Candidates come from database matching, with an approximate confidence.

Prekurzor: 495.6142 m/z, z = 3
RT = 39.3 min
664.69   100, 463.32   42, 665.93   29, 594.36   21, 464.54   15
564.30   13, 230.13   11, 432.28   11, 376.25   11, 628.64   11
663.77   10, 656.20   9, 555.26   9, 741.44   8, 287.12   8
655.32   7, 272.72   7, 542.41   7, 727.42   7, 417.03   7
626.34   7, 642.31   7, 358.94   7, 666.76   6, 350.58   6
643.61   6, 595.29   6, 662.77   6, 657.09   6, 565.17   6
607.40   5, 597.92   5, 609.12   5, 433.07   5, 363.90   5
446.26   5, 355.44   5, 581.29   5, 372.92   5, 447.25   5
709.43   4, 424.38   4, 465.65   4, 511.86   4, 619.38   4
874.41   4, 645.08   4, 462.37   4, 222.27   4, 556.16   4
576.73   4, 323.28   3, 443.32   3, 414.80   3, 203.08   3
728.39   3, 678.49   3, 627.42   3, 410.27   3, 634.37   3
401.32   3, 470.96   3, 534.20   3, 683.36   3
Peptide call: (tmt)-GREATFMSK(tmt)
Posterior probability: 99%
Chemical formula: C59[13C]8H111N15[15N]2O18S | Precursor error: -1.0 ppm | Share of listed intensity explained: 20% | Stretches of unproven order: E3-T5
Labelled peaks: 287.12 (b1) | 376.25 (y1) | 443.32 (b2) | 463.32 (y2) | 555.26 (b8++ or b3-NH3) | 594.36 (y3) | 595.29 (y3 iso1) | 741.44 (y4)

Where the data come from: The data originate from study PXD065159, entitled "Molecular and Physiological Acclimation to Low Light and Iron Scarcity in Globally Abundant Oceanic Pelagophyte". Sample from Pelagomonas calceolata. Sample conditions: strain: CCMP1756; material: cells; medium: Aquil synthetic seawater; mixed conditions: iron replete, deplete and resupply at high and low light, day and night, plus pooled reference; fraction: 3. Proteolytic enzyme: trypsin. MS instrument: LTQ Orbitrap Velos | fragmentation: CID. MS2 resolution: low (0.5 m/z tolerance).